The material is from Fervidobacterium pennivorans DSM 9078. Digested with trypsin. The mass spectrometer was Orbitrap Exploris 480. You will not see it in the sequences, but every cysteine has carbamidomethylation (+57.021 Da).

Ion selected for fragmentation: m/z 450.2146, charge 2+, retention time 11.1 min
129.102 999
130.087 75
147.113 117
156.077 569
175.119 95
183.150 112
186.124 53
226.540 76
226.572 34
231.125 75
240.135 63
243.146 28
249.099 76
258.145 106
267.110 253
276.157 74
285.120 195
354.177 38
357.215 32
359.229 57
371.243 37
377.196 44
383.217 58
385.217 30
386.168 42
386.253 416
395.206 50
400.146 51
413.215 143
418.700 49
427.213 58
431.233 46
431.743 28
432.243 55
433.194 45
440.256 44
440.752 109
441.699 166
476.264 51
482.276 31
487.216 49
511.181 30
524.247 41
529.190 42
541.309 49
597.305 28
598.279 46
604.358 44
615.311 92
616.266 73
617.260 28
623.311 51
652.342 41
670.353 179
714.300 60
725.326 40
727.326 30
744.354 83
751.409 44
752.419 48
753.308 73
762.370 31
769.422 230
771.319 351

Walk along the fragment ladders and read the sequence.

Given a precursor m/z of 450.2146 and a charge of 2+, the neutral mass equals 898.415 Da.

From a start of water plus a proton (19.018), the y ions read from the C-terminal end:
y1 156.077: +137.059 = H
y2 285.120: +129.043 = E
y3 400.146: +115.026 = perhaps D
y4 529.190: +129.044 = E
y6 714.300: +185.110 = a gap that may be G + K (this step gives no order)
y7 771.319: +57.019 = G
End of the y ladder to MH+: 128.10 = K

Beginning at a proton (1.007), read the b ions from the N-terminus:
b2 186.124: +185.117 = a gap that may be G + K (this step gives no order)
b3 243.146: +57.022 = G
b4 371.243: +128.097 = K
b6 615.311: +244.068 = a gap that may be D + E (this step gives no order)
b7 744.354: +129.043 = E
Delta mass, final b ion to full peptide (MH+ minus water): 137.06 = H

So far the sequence reads KGGKE[gap 115.026]EH, with masses in place of the unread parts.

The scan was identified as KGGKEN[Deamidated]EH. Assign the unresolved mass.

Gap 115.026 -> N[Deamidated] (115.027)
Whole peptide: calculated 898.414 Da, measured 898.415.

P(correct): 0.99
Peak identities: [(156.08, "y1"), (285.12, "y2"), (400.15, "y3"), (529.19, "y4"), (714.30, "y6"), (771.32, "y7"), (386.17, "y7²⁺"), (186.12, "b2"), (243.15, "b3"), (371.24, "b4"), (615.31, "b6"), (744.35, "b7"), (267.11, "y2-H2O"), (511.18, "y4-H2O"), (482.28, "b5-H2O"), (597.31, "b6-H2O"), (598.28, "b6-NH3"), (727.33, "b7-NH3"), (441.70, "parent-NH3²⁺")]